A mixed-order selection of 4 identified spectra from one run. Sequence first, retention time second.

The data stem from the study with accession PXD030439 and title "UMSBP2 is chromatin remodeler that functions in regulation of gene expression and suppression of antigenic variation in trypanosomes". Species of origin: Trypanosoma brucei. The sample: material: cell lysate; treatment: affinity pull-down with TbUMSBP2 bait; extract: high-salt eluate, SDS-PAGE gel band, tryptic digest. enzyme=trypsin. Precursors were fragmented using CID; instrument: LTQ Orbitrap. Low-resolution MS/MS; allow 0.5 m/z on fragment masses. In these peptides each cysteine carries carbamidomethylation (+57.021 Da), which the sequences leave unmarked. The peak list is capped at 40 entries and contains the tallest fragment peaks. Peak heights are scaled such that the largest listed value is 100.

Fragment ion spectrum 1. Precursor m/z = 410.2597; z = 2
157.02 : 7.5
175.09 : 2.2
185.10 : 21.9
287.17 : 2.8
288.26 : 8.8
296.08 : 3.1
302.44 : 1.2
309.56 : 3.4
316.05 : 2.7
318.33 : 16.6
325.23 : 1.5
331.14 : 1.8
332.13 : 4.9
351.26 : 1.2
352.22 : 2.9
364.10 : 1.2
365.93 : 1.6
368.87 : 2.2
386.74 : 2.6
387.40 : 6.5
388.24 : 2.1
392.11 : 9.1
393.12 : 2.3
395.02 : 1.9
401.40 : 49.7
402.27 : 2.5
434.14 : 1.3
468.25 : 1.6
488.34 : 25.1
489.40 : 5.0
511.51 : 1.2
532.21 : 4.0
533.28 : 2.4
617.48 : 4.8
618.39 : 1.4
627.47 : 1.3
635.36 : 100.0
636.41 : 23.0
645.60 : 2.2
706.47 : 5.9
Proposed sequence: LAFTVLR [almost certain, 99%]
Annotated peaks:
175.09 → y1
185.10 → b2
288.26 → y2
318.33 → y5 2+
332.13 → b3
387.40 → y3
388.24 → y3 isotope
401.40 → precursor-H2O 2+
488.34 → y4
489.40 → y4 isotope
532.21 → b5
635.36 → y5
636.41 → y5 isotope
706.47 → y6
Retention time: 32.0 min

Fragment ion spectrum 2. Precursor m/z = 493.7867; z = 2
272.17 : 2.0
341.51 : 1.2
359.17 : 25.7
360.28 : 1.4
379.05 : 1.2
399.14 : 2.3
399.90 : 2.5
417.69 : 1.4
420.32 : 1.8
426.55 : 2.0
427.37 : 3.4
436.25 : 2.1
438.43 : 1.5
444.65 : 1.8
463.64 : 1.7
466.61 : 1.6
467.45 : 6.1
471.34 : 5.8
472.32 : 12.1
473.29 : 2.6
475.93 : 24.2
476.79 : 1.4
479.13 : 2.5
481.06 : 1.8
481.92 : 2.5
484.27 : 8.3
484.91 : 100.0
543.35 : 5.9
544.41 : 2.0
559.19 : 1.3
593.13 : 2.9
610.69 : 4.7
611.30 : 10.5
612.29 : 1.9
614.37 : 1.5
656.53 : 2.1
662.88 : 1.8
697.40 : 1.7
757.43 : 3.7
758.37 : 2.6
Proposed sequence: QTTLAISPR [almost certain, 99%]
Annotated peaks:
272.17 → y2
359.17 → y3
360.28 → y3 isotope
427.37 → b4-NH3
472.32 → y4
473.29 → y4 isotope
484.91 → precursor-H2O 2+
543.35 → y5
544.41 → y5 isotope
611.30 → b6-NH3
612.29 → b6-NH3 isotope
656.53 → y6
757.43 → y7
Retention time: 22.8 min

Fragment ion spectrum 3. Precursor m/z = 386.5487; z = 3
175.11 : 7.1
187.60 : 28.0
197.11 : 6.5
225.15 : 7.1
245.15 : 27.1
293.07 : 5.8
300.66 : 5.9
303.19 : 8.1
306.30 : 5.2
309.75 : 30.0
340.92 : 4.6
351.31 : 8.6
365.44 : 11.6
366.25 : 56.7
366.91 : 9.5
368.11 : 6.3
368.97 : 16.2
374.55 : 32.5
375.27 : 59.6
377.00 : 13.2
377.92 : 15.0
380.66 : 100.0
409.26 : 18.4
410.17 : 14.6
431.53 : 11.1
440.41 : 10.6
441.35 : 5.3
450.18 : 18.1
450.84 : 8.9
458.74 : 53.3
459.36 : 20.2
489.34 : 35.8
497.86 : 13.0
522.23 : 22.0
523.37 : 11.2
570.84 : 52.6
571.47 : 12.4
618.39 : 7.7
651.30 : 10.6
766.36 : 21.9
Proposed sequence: QIGQLEDAKR [almost certain, 99%]
Annotated peaks:
175.11 → y1
187.60 → y3 2+
225.15 → b2-NH3
303.19 → y2
306.30 → y8 3+
309.75 → y5 2+
366.25 → y6 2+
380.66 → precursor-H2O 3+
409.26 → b4-H2O
458.74 → y8 2+
489.34 → y4
522.23 → b5-H2O
618.39 → y5
651.30 → b6-H2O
766.36 → b7-H2O
Retention time: 18.6 min

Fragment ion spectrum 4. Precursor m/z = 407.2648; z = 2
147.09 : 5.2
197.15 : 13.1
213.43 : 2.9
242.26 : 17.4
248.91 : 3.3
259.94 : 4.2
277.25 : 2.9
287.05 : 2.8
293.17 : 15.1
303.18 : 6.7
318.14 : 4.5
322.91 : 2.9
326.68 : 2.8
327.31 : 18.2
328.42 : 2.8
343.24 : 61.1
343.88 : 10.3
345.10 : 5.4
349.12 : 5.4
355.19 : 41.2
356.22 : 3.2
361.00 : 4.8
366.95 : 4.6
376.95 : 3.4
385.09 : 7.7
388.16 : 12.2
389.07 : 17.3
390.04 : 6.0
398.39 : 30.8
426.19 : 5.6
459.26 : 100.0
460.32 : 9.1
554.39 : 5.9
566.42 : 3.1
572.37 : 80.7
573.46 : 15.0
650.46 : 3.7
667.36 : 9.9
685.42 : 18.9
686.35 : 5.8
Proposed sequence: GALIAQIK [almost certain, 99%]
Annotated peaks:
147.09 → y1
242.26 → b3
343.24 → y6 2+
355.19 → b4
356.22 → b4 isotope
388.16 → y3
398.39 → precursor-H2O 2+
426.19 → b5
459.26 → y4
460.32 → y4 isotope
554.39 → b6
572.37 → y5
573.46 → y5 isotope
667.36 → b7
685.42 → y6
686.35 → y6 isotope
Retention time: 25.7 min